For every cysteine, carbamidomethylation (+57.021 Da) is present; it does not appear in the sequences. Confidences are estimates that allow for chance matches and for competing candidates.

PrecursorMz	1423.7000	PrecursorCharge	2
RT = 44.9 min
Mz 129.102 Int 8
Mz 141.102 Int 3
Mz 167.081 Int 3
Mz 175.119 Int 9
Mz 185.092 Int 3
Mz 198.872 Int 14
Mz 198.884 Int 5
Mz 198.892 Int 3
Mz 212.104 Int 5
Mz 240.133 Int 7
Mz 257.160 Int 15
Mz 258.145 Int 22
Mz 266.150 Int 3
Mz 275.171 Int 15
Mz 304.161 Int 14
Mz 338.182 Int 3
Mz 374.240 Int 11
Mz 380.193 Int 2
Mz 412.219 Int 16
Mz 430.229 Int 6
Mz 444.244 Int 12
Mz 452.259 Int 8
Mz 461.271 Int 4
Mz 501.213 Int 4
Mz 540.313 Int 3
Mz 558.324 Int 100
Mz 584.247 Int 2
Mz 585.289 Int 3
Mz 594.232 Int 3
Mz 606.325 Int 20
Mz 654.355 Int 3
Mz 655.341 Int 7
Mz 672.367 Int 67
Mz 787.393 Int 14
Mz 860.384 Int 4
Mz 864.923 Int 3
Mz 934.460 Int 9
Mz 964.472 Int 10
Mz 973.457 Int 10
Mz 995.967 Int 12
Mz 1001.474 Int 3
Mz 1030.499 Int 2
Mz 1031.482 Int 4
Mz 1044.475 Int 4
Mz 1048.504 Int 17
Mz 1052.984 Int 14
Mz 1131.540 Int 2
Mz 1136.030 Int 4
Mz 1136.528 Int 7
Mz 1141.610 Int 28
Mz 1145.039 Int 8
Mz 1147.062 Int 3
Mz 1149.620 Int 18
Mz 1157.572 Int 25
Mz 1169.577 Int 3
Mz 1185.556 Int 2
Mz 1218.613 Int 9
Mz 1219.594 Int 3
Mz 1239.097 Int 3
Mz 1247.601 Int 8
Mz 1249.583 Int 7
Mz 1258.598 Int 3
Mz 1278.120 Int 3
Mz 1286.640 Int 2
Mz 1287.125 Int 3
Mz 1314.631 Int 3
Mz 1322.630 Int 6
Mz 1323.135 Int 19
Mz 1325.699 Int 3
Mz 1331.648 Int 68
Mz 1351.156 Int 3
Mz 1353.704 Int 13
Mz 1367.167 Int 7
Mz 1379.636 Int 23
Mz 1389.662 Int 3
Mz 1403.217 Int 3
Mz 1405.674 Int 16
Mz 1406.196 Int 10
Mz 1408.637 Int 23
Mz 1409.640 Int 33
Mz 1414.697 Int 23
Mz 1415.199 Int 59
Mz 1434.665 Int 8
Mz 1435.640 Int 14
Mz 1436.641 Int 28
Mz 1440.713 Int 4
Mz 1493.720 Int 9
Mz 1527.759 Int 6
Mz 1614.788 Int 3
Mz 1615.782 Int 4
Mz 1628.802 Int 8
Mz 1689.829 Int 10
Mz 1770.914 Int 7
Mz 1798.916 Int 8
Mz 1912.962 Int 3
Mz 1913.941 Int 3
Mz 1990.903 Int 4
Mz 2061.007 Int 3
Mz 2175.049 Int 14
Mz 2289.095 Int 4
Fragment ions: 129.102 is y1-H2O, 167.081 is internal PS-H2O, 185.092 is internal PS, 212.104 is internal NP, 240.133 is internal APA, 257.160 is y2-H2O, 258.145 is y2-NH3, 275.171 is y2, 374.240 is y3, 412.219 is internal PSVQ, 444.244 is y4-NH3, 461.271 is y4, 501.213 is internal PASNM, 540.313 is y5-H2O, 558.324 is y5, 654.355 is y6-H2O, 655.341 is y6-NH3, 672.367 is y6, 787.393 is y7, 934.460 is y8, 1001.474 is b10, 1031.482 is y9-NH3, 1048.504 is y9, 1136.528 is b22-NH3++, 1145.039 is b22++, 1147.062 is y21++, 1157.572 is b11, 1218.613 is y11, 1239.097 is y23-NH3++, 1247.601 is y23++, 1278.120 is b25-NH3++, 1322.630 is y25-H2O++, 1323.135 is y25-NH3++, 1325.699 is a13, 1331.648 is y25++, 1353.704 is b13, 1367.167 is y26++, 1389.662 is y13-NH3, 1414.697 is p-H2O++, 1415.199 is p-NH3++, 1440.713 is b14, 1493.720 is y14, 1527.759 is b15, 1628.802 is b16, 1689.829 is y16, 1770.914 is a18, 1798.916 is b18, 1912.962 is b19, 2175.049 is b21, 2289.095 is b22
Sequence: LAPASNMTSQRPVSSTGINFDNPSVQK
Confidence in the match: 0.90
Molecular formula: C120H196N36O42S
Monoisotopic mass: 2845.4029 Da
Matched intensity: 63%
From protein: Nuclear receptor coactivator 5 (NCOA5, Q9HCD5)
Protein positions: 516-542
Observed mass: 2845.385 Da

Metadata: Organism: Homo sapiens. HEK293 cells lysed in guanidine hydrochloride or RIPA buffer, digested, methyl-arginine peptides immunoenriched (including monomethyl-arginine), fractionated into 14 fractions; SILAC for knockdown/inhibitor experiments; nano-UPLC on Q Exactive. Conditions of this sample: strain: HEK293; material: cells; extract: total proteome; method: SILAC labelling; fraction: 10. The digesting enzyme was trypsin. The fragments were produced by HCD.